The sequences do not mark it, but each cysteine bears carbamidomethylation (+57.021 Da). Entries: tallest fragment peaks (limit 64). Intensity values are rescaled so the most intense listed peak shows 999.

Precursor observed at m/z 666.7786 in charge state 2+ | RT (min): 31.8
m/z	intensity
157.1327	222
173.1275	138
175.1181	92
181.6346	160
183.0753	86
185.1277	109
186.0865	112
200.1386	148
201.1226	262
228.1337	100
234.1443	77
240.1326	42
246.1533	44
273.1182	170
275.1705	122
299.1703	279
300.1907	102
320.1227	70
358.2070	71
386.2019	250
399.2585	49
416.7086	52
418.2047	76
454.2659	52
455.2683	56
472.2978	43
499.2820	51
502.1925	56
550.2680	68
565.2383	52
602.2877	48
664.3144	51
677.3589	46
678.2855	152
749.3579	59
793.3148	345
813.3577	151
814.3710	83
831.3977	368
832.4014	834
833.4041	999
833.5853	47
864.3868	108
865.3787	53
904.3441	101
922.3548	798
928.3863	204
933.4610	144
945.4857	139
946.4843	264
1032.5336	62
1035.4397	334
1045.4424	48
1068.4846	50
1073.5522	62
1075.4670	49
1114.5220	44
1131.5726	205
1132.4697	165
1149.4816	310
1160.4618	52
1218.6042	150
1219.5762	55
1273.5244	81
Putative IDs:
  EAGFDFTM[+15.9949]GGER (strong, 90%)
Precursor mass error: -1.9 ppm | Share of listed intensity explained: 12% | Backbone bonds with an ion: 7 of 11 | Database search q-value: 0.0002 | From protein: C-1-tetrahydrofolate synthase, cytoplasmic (ADE3, P07245) | Protein's organism: Saccharomyces cerevisiae | Neutral mass: 1331.543 Da | Termini: one end was not made by the enzyme
Assignments:
928.3863: y8
1132.4697: y10
813.3577: y7
864.3868: y8-CH4SO
175.1181: y1
183.0753: b2-H2O
418.2047: y4
749.3579: y7-CH4SO
502.1925: b5-H2O
565.2383: y5
1075.4670: y9
602.2877: y6-CH4SO

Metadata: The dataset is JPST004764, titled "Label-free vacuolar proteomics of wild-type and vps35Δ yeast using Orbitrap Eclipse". Species: Saccharomyces cerevisiae. Enzyme used for proteolysis: trypsin. Instrument: Orbitrap Eclipse; fragmentation: HCD.